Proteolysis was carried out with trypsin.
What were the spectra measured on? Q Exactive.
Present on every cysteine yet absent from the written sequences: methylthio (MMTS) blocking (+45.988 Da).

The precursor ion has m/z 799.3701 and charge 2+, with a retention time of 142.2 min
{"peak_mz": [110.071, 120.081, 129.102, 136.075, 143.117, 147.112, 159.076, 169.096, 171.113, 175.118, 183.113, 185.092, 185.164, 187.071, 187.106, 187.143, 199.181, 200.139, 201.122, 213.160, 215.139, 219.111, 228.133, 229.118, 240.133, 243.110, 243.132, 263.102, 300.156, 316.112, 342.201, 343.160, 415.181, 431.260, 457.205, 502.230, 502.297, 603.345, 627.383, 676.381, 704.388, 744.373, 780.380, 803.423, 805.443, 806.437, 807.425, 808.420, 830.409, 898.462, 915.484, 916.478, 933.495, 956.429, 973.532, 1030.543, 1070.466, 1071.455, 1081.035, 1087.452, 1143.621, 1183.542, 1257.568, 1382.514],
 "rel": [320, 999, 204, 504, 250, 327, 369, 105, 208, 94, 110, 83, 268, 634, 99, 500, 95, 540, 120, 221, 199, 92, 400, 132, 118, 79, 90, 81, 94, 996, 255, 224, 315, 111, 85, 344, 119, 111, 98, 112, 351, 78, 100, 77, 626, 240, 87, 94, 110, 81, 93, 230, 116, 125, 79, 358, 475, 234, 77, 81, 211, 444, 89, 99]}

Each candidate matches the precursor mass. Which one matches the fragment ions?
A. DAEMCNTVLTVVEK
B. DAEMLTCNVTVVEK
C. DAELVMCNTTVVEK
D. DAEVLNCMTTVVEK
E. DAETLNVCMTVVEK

Select D (DAEVLNCMTTVVEK). b and y ions matched in the spectrum: 3 for A, 3 for B, 5 for C, 9 for D and 3 for E.

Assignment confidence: 99%
Fragment annotation: y1-H2O = 129.10 | y1 = 147.11 | a2 = 159.08 | b2 = 187.07 | internal-AEV = 300.16 | b3 = 316.11 | b4 = 415.18 | y6 = 676.38 | y7 = 807.43 | y8 = 956.43 | y9 = 1070.47 | y10 = 1183.54
Looks chimeric with: LVEILGGLSTPELTR, 2+, precursor 799.46. Ions: y1 = 175.12 | b2 = 213.16 | b3 = 342.20 | y7 = 803.42 | y9 = 973.53 | y10 = 1030.54